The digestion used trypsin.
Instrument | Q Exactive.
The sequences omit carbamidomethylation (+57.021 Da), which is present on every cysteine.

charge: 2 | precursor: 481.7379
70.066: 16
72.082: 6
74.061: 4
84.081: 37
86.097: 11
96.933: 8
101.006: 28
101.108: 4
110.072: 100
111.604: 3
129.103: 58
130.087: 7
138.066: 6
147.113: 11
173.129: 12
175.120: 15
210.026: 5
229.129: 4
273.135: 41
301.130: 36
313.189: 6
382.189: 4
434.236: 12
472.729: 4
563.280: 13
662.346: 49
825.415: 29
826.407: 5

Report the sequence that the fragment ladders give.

From precursor m/z 481.7379 and charge 2+, the neutral mass comes to 961.461 Da.

y fragments, read from the C-terminus, starting with one water and one proton (19.018):
y1 175.120: +156.102 = R
y(n) 434.236: +259.116 = a gap that fits C(+57.02) + V, or K + M, or M + Q (order open)
y(n) 563.280: +129.044 = E
y(n) 662.346: +99.066 = V
y(n) 825.415: +163.069 = Y
Last y ion to whole peptide (MH+): 137.05 = H

What the steps support is HYVE<259.116>R; they leave the rest open.

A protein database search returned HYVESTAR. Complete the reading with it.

STA accounts for the 259.116 gap (calc. 259.117).
The whole peptide comes to 961.462 Da, against 961.461 measured.

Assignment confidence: 0.99
Annotation:
immonium V 72.082
immonium T 74.061
immonium H 110.072
y1 175.120
y2-NH3 229.129
a2 273.135
b2 301.130
b3-H2O 382.189
y4 434.236
precursor-H2O 2+ 472.729
y5 563.280
y6 662.346
y7 825.415